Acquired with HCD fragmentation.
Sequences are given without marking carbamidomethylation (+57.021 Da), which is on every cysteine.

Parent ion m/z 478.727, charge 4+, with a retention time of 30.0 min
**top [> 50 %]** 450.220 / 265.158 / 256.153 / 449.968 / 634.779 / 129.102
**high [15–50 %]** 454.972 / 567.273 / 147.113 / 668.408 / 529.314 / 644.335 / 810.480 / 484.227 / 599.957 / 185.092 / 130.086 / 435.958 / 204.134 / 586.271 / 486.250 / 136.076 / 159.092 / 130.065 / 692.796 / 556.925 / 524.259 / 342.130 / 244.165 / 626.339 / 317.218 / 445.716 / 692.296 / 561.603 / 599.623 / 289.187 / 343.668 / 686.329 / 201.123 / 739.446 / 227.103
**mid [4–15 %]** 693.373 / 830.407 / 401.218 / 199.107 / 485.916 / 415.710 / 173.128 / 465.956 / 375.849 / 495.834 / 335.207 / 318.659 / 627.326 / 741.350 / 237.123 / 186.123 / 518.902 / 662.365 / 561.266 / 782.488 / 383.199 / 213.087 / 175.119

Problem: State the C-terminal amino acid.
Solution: It is lysine (K).

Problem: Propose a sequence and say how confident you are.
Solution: DPEDRKPEDWDERPK, 99%

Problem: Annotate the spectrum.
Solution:
129.102  y1-H2O
130.086  y1-NH3
147.113  y1
159.092  W immonium
185.092  a2
199.107  internal-PE-CO
213.087  b2
227.103  internal-PE
244.165  y2
256.153  y4-H2O++
265.158  y4++
342.130  b3
415.710  y6++
449.968  y14++++
450.220  y14++++ iso1
484.227  b8++
485.916  y11+++
486.250  y11+++ iso1
524.259  y12+++
529.314  y4
567.273  y13+++
586.271  y9++
599.623  y14+++
599.957  y14+++ iso1
634.779  b10++
644.335  y5
692.296  b11++
692.796  b11++ iso1
741.350  b6
830.407  y6